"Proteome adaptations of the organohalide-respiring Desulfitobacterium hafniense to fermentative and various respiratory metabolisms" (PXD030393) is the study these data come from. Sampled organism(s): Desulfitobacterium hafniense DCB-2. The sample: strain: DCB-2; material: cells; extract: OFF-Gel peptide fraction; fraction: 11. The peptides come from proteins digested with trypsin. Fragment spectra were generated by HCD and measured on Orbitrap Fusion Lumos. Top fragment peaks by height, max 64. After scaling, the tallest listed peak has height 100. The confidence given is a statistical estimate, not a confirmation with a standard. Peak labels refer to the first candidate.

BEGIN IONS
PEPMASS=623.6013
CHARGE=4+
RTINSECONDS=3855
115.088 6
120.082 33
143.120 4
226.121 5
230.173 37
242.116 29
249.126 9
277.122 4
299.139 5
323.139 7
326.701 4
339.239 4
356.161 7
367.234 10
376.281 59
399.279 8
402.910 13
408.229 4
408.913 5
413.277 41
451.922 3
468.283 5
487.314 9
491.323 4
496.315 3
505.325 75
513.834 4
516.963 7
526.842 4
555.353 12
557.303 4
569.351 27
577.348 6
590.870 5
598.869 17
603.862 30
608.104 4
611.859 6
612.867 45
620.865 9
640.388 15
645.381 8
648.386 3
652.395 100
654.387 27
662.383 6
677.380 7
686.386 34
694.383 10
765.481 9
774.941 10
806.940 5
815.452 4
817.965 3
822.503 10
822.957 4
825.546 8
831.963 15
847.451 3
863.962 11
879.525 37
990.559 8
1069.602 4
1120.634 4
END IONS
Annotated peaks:
y3 652.40
y2 505.33
y1 376.28
b7++ 612.87
b3++ 413.28
y6 879.53
whole tag 230.17
b8++ 686.39
imm(F) 120.08
b7-H2O++ 603.86
int P[+15.9949]Q 242.12
b6++ 569.35
b12++ 863.96
y5 822.50
b1 367.23
y2-H2O 487.31
int FE-CO 249.13
y4 765.48
b3 825.55
y7-NH3 990.56
b8-H2O++ 677.38
int P[+15.9949]QGG 356.16
int P[+15.9949]QG 299.14
b10++ 806.94
b2 468.28
b7+++ 408.91
a1 339.24
y3++ 326.70
int FE 277.12
y8 1120.63
b11+++ 557.30
b5-H2O++ 496.32
Candidates, best first:
#1 [+229.1629]-HTK[+229.1629]PSQSM[+15.9949]P[+15.9949]QGGIFEK[+229.1629] 0.70
Neutral mass: 2490.376 Da